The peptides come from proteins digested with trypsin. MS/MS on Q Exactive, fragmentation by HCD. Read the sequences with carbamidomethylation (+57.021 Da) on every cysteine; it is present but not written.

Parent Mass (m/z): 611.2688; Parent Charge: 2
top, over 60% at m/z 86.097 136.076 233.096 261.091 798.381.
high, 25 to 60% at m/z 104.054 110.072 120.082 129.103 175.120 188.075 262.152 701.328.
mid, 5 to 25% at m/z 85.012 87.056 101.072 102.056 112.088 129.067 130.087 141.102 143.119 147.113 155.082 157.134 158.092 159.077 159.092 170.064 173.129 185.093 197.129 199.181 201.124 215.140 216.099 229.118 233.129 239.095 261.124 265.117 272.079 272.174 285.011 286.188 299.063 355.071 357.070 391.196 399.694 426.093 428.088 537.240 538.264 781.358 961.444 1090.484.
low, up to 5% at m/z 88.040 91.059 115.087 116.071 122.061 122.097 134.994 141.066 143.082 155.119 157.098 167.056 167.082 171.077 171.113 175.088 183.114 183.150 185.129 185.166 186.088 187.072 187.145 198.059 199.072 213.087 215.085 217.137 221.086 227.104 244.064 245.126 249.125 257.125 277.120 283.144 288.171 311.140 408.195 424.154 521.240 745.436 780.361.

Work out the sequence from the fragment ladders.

The precursor sits at m/z 611.2688 with charge 2+, so the neutral mass is 1220.523 Da.

y series, read from the C-terminus, beginning at water plus a proton (19.018):
y1 175.120: +156.102 = R
y2 262.152: +87.032 = S
y3 391.196: +129.044 = E
y4 538.264: +147.068 = F
y5 701.328: +163.064 = Y
y6 798.381: +97.053 = P
y7 961.444: +163.063 = Y
y8 1090.484: +129.040 = E
Gap between the last y ion and the whole peptide (MH+): 131.05 = M

b ions read from the N-terminal end; the starting point is a proton (1.007):
b2 261.091: +260.084 = a gap (could be E + M, in either order)
b3 424.154: +163.063 = Y

matched_peptide = MEYPYFESR; calculated_mass = 1220.517 Da.

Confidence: 99%
Assignments:
175.120: y1
262.152: y2
391.196: y3
538.264: y4
701.328: y5
798.381: y6
399.694: y6^2+
961.444: y7
1090.484: y8
261.091: b2
424.154: b3
158.092: y1-17
245.126: y2-17
521.240: y4-17
261.124: y4-17^2+
781.358: y6-17
537.240: y8-17^2+
233.096: a2
249.125: internal-FE-28
277.120: internal-FE
283.144: internal-YF-28
311.140: internal-YF
408.195: internal-PYF
102.056: imm(E)
104.054: imm(M)
112.088: imm(R-17)
120.082: imm(F)
136.076: imm(Y)